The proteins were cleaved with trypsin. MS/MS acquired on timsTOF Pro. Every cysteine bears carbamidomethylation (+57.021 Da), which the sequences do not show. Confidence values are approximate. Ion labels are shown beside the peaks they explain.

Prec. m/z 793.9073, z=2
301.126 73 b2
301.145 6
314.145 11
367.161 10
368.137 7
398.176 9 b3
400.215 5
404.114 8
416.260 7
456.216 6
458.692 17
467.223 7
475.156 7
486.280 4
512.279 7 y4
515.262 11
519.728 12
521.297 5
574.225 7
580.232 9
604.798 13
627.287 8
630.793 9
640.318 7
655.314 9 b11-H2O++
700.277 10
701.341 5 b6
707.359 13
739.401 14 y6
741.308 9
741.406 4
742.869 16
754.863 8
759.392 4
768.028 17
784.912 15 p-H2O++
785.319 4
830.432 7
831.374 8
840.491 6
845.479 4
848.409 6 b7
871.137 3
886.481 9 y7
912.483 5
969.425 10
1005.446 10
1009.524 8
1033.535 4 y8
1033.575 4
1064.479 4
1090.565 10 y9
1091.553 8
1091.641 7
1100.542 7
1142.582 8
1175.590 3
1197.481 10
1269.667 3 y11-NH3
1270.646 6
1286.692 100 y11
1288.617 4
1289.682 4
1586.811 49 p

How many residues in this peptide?
Peptide length = 13 residues.

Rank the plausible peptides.
YHPVGFFINHDLK, probability 99%

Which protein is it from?
alpha-N-acetylgalactosaminide alpha-2,6-sialyltransferase (st6galnac, A0A1S3SUX9, Salmo salar), residues 423 to 435 (other genes whose proteins hold it: 1).

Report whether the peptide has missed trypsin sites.
No missed sites.

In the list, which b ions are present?
b2, b3, b6 and b7.

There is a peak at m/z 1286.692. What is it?
The signal at m/z 1286.692 is annotated y11: the last 11 residues (PVGFFINHDLK), charge 1+.